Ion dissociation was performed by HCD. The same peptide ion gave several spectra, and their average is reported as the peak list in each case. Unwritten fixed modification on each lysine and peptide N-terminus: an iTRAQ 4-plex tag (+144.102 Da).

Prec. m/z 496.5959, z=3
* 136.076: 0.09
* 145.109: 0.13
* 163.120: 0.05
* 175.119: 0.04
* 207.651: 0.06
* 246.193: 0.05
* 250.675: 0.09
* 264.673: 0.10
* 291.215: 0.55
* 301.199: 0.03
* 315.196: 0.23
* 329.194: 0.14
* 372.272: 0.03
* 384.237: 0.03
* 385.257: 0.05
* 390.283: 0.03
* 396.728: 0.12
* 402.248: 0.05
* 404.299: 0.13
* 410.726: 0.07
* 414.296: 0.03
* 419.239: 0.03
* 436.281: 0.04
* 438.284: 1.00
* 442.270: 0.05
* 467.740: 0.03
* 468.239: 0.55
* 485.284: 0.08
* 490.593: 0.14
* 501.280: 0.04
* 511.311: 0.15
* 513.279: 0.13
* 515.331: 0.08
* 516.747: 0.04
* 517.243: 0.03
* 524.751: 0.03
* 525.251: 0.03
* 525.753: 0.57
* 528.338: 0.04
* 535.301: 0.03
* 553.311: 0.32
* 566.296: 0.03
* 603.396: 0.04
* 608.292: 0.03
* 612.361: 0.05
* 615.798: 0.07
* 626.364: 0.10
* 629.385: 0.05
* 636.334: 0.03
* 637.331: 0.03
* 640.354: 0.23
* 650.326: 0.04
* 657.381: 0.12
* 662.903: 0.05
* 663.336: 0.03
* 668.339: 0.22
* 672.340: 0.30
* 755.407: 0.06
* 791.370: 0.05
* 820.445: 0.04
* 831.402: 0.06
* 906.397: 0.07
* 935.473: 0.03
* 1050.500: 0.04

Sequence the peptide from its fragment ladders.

The precursor m/z of 496.5959 at charge 3+ translates to a neutral mass of 1486.766 Da.

y fragments, read from the C-terminus, starting with one water and one proton (19.018):
y1 291.215: +272.197 = K(+144.10)
y2 438.284: +147.069 = F
y3 553.311: +115.027 = D
y4 668.339: +115.028 = D
y5 831.402: +163.063 = Y
What remains between the final y ion and the whole peptide (MH+)? 656.37 = residues left unassigned

b series, read from the N-terminus, starting from a proton (1.007):
b2 414.296: +413.289 = a gap, perhaps L/I + R, after taking off the terminal +144.10
b3 528.338: +114.042 = N
b4 657.381: +129.043 = E
b5 820.445: +163.064 = Y
b6 935.473: +115.028 = D
b7 1050.500: +115.027 = D
Between the last b ion and the whole peptide (MH+ - H2O): 419.26 = a gap, perhaps F + K(+144.10)

These steps get as far as <gap 413.289>NEYDDFK, leaving the gaps open.

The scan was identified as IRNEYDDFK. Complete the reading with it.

413.289: (itraq4)-IR, 413.287 by calculation
Total: 1486.766 Da calculated, 1486.766 Da from the precursor.

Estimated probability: 99%
Explained peaks:
136.076  immonium Y
145.109  tag ion
207.651  b2^2
264.673  b3^2
291.215  y1
329.194  b4^2
410.726  b5^2
414.296  b2
438.284  y2
468.239  b6^2
490.593  prec-H2O^3
511.311  b3-NH3
516.747  b7-H2O^2
517.243  b7-NH3^2
525.753  b7^2
528.338  b3
535.301  y3-H2O
553.311  y3
615.798  y8^2
629.385  a4
640.354  b4-NH3
650.326  y4-H2O
657.381  b4
668.339  y4
820.445  b5
831.402  y5
935.473  b6
1050.500  b7